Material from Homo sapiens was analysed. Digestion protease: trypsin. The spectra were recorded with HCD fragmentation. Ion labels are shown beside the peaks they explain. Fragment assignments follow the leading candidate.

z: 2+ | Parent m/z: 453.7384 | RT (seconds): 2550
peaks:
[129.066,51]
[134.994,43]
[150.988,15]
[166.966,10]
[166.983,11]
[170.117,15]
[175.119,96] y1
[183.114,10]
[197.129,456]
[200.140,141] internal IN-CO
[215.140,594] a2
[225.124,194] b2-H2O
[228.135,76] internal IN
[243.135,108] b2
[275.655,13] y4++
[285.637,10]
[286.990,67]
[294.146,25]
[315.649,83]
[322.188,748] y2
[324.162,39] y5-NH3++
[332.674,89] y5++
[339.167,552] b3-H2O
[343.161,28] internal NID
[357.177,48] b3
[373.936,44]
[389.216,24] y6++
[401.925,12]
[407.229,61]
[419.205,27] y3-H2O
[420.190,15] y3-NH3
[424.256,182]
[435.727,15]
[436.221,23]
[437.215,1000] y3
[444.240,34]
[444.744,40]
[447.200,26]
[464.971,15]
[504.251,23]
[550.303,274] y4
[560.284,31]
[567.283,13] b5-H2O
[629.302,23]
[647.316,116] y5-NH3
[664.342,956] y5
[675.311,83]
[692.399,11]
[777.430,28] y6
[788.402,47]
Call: Q[+0.9840]INIDFR - 0.99
Calculated monoisotopic mass: 905.4607 Da
Mass error: +1.7 ppm
Intensity explained: 78%
Species: Homo sapiens